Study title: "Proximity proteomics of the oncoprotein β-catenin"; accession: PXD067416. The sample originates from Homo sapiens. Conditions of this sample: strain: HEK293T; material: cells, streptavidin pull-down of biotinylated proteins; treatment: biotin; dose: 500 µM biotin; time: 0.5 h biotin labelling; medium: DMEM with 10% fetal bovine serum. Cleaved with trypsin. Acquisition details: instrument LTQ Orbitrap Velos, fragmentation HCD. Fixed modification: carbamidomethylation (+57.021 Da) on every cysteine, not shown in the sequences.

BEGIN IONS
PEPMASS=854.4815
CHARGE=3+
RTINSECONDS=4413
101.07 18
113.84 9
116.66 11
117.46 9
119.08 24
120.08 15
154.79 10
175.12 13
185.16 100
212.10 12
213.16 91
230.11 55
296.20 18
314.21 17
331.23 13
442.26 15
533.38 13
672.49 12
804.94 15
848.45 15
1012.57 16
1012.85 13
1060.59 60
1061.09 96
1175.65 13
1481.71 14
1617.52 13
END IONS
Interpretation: LVTQPTLLSATAGRPSGSTPLGPLAR
ID confidence: 60%
Fragment ions: 175.12 y1 +R, 804.94 y17^2, 848.45 y18^2 +S, 1060.59 y22^2, 213.16 b2 +LV, 314.21 b3 +T, 442.26 b4 +Q, 296.20 b3-H2O, 185.16 a2, 212.10 int. TQ-H2O, 230.11 int. TQ, 101.07 immonium Q, 1061.09 y22^2 iso1